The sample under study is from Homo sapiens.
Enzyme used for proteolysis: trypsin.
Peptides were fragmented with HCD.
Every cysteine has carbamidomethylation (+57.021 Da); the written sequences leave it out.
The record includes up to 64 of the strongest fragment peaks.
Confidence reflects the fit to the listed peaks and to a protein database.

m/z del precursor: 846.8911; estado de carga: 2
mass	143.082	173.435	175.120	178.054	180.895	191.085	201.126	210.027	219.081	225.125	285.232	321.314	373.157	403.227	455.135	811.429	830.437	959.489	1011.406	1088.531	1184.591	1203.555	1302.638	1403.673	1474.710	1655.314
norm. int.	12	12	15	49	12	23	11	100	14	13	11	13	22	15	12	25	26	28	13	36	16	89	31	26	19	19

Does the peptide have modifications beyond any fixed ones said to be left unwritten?
No, none.

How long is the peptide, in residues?
15 residues.

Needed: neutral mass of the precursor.
The neutral mass is 1691.768 Da, from (m/z − 1.00728) × 2.

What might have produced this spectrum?
SMATVDEEEQAVLDR, very strong

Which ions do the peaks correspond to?
1203.555 is y10+, 1088.531 is y9+, 1302.638 is y11+, 959.489 is y8+, 830.437 is y7+, 1403.673 is y12+, 191.085 is a2+, 373.157 is b4-H2O+, 1474.710 is y13+, 403.227 is y3+, 175.120 is y1+, 219.081 is b2+, 201.126 is internal TV

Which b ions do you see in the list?
b2.

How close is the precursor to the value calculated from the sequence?
Theoretical m/z = 846.8909, thus error = +0.2 ppm.

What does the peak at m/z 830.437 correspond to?
The peak at m/z 830.437 comes from y7+, that is, the last 7 residues (EQAVLDR), charge 1+.